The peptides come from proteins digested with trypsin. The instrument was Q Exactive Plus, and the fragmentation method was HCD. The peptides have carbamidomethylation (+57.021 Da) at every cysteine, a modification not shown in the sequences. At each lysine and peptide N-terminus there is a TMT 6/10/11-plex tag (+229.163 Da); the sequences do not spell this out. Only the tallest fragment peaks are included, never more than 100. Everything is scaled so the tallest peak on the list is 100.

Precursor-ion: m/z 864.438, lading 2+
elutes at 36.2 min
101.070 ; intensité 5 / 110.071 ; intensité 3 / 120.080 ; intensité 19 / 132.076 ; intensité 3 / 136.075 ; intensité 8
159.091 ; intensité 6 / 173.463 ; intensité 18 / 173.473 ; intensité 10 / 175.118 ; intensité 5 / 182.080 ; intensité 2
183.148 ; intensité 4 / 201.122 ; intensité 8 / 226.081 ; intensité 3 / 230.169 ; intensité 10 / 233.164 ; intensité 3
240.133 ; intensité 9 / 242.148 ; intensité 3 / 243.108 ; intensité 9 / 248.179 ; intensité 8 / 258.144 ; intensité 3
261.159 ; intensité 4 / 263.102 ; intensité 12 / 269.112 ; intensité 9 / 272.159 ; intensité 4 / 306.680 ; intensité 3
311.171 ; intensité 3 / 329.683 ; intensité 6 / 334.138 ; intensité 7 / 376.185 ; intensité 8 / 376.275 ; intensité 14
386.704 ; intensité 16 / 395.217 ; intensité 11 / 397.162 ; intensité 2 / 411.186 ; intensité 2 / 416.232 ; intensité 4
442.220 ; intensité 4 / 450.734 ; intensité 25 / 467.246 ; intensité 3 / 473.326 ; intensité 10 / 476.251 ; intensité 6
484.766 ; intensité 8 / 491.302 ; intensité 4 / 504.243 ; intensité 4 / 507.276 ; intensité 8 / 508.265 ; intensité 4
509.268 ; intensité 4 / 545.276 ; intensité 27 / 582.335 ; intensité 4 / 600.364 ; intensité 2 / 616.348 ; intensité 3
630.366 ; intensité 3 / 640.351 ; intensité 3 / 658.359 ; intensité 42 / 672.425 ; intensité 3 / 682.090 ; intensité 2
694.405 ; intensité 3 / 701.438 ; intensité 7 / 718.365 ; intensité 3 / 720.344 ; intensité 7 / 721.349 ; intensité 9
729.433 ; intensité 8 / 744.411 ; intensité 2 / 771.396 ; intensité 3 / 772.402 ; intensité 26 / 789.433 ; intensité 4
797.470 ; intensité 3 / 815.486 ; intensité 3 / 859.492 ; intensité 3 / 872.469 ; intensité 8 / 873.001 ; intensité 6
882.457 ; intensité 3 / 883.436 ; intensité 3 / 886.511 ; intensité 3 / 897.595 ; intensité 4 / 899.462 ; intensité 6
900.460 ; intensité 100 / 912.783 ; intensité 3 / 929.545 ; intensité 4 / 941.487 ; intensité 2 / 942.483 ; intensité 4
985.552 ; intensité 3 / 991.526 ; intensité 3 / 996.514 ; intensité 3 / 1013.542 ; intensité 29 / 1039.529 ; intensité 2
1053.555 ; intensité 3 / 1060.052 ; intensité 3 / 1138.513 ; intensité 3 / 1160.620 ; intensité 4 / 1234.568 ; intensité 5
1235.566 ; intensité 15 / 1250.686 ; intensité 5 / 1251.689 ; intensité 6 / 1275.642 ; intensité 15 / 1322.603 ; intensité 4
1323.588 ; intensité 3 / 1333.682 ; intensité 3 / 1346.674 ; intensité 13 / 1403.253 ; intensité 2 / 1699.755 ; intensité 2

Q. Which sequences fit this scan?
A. ADEINQIFDAISY (prob. 99%)

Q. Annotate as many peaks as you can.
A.
mz,ion
900.460,b(6)
658.359,b(4)
1013.542,b(7)
545.276,b(3)
772.402,b(5)
120.080,imm. F
1275.642,b(9)
1346.674,b(10)
263.102,int(FD)
230.169,tag ion
269.112,y(2)
243.108,int(NQ)
136.075,imm. Y
872.469,a(6)
376.185,int(IFD)
201.122,int(IS)
334.138,int(FDA)
101.070,imm. Q
1160.620,b(8)
261.159,int(IF)
272.159,int(AIS)
416.232,b(2)
504.243,int(QIFD)
242.148,int(QI)
985.552,a(7)
640.351,b(4)-H2O
630.366,a(4)
883.436,b(6)-NH3
996.514,b(7)-NH3
233.164,int(IF-CO)
882.457,b(6)-H2O
744.411,a(5)
182.080,y(1)

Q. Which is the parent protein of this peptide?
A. Aminopeptidase (CTHT_0067310, G0SGR7, Chaetomium thermophilum), residues 398 to 410.

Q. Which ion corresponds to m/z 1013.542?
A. The ion observed at m/z 1013.542 is b(7). It represents the first 7 residues (ADEINQI), charge 1+.

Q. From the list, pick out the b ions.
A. b2, b3, b4, b5, b6, b7, b8, b9 and b10.